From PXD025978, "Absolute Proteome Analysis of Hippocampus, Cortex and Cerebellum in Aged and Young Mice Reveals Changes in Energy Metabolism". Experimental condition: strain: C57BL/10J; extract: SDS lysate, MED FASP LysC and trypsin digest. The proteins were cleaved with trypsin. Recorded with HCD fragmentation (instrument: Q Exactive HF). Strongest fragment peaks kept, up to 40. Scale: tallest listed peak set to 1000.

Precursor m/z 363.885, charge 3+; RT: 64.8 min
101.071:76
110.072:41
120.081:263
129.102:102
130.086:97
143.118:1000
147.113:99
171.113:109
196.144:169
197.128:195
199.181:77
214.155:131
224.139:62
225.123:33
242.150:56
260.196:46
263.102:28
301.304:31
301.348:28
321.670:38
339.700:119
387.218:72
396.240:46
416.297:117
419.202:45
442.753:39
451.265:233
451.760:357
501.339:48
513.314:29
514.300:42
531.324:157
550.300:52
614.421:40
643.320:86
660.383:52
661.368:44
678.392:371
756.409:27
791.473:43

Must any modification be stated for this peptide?
No modification to report.

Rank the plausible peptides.
1. GIQLFDRIK [99%]

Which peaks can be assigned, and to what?
ion	m/z
Imm-Q	101.071
Imm-F	120.081
y1-H2O	129.102
y1-NH3	130.086
a2	143.118
y1	147.113
b2	171.113
internal-IQ-CO	214.155
internal-IQ	242.150
y2	260.196
internal-FD	263.102
y5^2+	339.700
y6^2+	396.240
y3	416.297
internal-FDR	419.202
y7-H2O^2+	451.265
y7-NH3^2+	451.760
y4-H2O	513.314
y4-NH3	514.300
y4	531.324
y5-H2O	660.383
y5-NH3	661.368
y5	678.392
y6	791.473